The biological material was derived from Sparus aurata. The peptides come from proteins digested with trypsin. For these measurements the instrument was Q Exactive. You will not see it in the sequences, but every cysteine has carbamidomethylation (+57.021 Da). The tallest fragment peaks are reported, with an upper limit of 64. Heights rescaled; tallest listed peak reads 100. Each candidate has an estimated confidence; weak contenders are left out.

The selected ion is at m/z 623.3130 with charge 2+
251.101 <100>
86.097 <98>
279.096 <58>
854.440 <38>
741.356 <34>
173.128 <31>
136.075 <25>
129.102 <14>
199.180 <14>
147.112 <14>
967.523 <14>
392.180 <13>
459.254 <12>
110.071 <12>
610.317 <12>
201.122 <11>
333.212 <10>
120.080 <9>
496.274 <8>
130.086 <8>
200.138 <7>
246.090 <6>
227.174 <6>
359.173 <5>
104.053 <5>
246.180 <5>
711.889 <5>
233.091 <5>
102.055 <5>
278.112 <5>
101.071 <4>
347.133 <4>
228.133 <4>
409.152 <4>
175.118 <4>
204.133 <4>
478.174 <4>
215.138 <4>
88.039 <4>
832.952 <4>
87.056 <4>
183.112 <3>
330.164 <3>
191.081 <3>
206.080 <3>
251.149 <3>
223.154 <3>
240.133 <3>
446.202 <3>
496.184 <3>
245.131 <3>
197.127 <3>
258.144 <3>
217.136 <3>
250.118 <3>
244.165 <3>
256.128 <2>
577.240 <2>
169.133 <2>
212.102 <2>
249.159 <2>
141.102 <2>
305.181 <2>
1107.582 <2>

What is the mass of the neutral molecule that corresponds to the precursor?
The m/z less the proton mass (1.00728), all multiplied by 2, is 1244.611 Da.

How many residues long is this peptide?
Number of residues: 10.

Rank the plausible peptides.
DYIIMNYSVK
Match confidence: 99%

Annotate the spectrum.
86.097 (immonium L/I); 87.056 (immonium N); 88.039 (a1); 104.053 (immonium M); 129.102 (y1-18); 130.086 (y1-17); 136.075 (immonium Y); 147.112 (y1); 199.180 (int(II-28)); 217.136 (int(IM-28)); 227.174 (int(II)); 245.131 (int(IM)); 246.090 (int(MN)); 246.180 (y2); 250.118 (int(NY-28)); 251.101 (a2); 278.112 (int(NY)); 279.096 (b2); 333.212 (y3); 359.173 (int(IMN)); 392.180 (b3); 409.152 (int(MNY)); 496.184 (int(MNYS)); 496.274 (y4); 610.317 (y5); 741.356 (y6); 854.440 (y7); 967.523 (y8)

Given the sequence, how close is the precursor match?
We calculate m/z 623.3128, so the error is +0.3 ppm.